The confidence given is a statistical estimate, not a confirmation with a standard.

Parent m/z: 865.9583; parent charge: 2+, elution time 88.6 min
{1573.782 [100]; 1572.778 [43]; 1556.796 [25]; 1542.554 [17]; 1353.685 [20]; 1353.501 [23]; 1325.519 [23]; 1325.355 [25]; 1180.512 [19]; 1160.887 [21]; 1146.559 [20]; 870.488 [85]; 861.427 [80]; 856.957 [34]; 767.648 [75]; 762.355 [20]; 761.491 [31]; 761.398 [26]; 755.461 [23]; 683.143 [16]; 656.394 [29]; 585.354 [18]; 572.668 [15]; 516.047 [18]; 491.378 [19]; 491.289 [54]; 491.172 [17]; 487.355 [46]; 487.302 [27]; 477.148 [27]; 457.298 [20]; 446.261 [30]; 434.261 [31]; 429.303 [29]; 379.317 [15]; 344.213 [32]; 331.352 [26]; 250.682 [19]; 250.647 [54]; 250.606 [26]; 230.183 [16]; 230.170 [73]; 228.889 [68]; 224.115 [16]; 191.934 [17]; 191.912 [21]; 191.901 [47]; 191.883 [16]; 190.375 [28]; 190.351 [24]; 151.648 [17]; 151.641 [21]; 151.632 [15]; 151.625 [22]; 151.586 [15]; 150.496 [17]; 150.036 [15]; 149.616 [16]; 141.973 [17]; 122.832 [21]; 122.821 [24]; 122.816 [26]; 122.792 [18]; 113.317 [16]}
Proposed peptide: [TMT6plex]-GGIQAVDVGQMEAAR
Reliability: 99%
Modifications: a TMT 6/10/11-plex tag on the N-terminus
Molecular formula: C69[13C]4H124N21[15N]O24S
Monoisotopic mass: 1729.8984 Da
Precursor error: +2.1 ppm
Bond coverage: 8 of 14
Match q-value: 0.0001
Precursor neutral mass: 1729.902 Da
Peak assignments:
762.36: y7+
861.43: y8+
1146.56: y11+
344.21: b2+
457.30: b3+
585.35: b4+
656.39: b5+
755.46: b6+
870.49: b7+
1556.80: b14+
429.30: a3+
856.96: prec-H2O++
230.17: cleaved tag

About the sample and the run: The biological source of the sample is Lacticaseibacillus rhamnosus. Sample details: strain: BS-Pro-8 (KCTC 15876BP); material: bacterial vesicles (extracellular vesicles and cell-derived vesicles, pooled); method: TMT 6-plex, nano-LC C18, Orbitrap Exploris 480; tmt channels: extracellular vesicles and cell-derived vesicles. Protein cleavage by trypsin. The fragments were produced by HCD.